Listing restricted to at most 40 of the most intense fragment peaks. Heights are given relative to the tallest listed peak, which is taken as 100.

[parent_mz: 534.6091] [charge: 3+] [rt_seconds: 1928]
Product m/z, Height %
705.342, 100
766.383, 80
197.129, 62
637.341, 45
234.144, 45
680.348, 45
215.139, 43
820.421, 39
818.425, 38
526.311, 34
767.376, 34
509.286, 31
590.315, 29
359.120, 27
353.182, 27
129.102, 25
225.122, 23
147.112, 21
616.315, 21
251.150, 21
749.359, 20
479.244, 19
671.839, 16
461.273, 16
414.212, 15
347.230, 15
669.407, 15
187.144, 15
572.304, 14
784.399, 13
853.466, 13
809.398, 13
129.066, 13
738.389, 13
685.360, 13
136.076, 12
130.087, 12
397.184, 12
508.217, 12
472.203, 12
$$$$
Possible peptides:
#1 EIQRQELDENISK: 99%
PTMs: none
Formula: C66H112N20O26
Mass error: -0.1 ppm
Intensity explained: 73%
From protein: Probable helicase senataxin (SETX, Q7Z333)
Protein positions: 2106-2118
Organism: Homo sapiens
Stretches of unproven order: E1-I2, R4-E6
Ions assigned: y6 at 705.342 | b6-H2O at 766.383 | b5-H2O at 637.341 | y2 at 234.144 | y11++ at 680.348 | a2 at 215.139 | y7 at 818.425 | int IQRQ at 526.311 | b6-NH3 at 767.376 | b4-H2O at 509.286 | y5 at 590.315 | int DEN at 359.120 | b3-H2O at 353.182 | y1-H2O at 129.102 | b2-H2O at 225.122 | y1 at 147.112 | y10++ at 616.315 | y11-NH3++ at 671.839 | y4 at 461.273 | int RQE at 414.212 | y3 at 347.230 | y5-H2O at 572.304 | b6 at 784.399 | y1-NH3 at 130.087 | int LDEN at 472.203

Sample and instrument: Sample origin: Homo sapiens. Recorded for this sample: strain: U2OS; treatment: hydroxyurea; time: 24 h; extract: His10-SUMO-2 conjugate purification (denaturing). The proteins were cleaved with trypsin. Ion dissociation was performed by HCD.